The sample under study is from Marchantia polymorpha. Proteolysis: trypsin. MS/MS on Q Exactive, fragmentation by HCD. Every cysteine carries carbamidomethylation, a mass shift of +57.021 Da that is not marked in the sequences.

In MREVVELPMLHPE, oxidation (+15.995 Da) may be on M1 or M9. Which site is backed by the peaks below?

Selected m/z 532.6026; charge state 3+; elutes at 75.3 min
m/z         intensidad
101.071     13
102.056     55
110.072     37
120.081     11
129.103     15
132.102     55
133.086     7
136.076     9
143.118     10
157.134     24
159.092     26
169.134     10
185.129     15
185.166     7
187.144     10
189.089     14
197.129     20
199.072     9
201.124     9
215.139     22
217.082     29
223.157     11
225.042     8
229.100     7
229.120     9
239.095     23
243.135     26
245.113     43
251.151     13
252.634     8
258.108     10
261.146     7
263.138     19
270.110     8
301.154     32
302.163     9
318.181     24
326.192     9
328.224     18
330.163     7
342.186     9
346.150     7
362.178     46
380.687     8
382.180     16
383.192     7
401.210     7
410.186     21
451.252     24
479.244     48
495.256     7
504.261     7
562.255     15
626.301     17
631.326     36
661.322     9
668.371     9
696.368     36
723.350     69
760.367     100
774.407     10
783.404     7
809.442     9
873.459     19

The site is M1: M[+15.9949]REVVELPMLHPE. Checked against y6^2+ at 362.178, y6 at 723.350 and b6 at 760.367: M1 fits, no fit for M9.

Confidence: confident, 99%
Peak identities:
  102.056 immonium E
  110.072 immonium H
  245.113 y2
  342.186 internal LPM
  362.178 y6^2+
  380.687 b6^2+
  479.244 internal PMLH
  495.256 y4
  626.301 y5
  631.326 b5
  696.368 b6-CH4SO
  723.350 y6
  760.367 b6
  873.459 b7